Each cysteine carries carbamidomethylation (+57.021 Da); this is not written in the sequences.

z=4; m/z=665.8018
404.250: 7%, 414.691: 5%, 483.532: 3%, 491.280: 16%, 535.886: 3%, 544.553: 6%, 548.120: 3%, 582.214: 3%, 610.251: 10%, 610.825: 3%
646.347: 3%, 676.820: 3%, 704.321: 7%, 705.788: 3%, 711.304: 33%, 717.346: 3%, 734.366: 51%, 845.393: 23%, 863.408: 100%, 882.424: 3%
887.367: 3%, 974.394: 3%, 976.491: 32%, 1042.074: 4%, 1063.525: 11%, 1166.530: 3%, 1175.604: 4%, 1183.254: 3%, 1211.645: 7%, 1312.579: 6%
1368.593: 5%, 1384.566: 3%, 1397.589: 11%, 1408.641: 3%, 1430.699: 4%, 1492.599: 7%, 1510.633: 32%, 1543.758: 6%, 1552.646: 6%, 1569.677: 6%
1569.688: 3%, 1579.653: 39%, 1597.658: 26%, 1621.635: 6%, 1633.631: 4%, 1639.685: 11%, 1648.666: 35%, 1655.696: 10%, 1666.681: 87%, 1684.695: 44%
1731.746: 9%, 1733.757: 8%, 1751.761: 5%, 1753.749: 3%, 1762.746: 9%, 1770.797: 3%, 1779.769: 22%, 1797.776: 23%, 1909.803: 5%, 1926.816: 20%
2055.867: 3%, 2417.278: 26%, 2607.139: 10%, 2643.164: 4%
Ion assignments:
ion	m/z
y4	404.250
y5 +S	491.280
y7 +EN	734.366
y8 +E	863.408
y9 +I	976.491
y10 +S	1063.525
b5	610.251
b6 +T	711.304
b13	1510.633
b14 +S	1597.658
b15 +S	1684.695
b16 +I	1797.776
b17 +E	1926.816
b18 +E	2055.867
y7-NH3	717.346
y8-H2O	845.393
b14-H2O	1579.653
b15-H2O	1666.681
b16-H2O	1779.769
b17-NH3	1909.803
a14	1569.677
Rank 1: TQNHETPGKENCNSSIEENSGTVK, 90%
Mods: only the fixed ones
Molecular formula: C105H170N34O45S
Monoisotopic mass: 2659.1780 Da
Backbone bonds with an ion: 10 of 23
Source protein: Nestin (Nes, Q6P5H2)
Measured neutral mass: 2659.178 Da

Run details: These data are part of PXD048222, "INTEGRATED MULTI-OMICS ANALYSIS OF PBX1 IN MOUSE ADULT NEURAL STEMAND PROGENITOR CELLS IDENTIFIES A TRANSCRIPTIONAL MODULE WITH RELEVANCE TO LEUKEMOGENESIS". Taxonomy: Mus musculus. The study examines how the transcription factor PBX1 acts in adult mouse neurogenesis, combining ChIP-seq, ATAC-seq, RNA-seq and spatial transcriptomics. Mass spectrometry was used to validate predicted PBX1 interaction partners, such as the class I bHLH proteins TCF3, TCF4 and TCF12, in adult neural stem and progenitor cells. Digestion was done with trypsin. The mass spectrometer was timsTOF Pro 2. Fragment peaks have been charge-reduced to 1+ wherever their charge could be determined.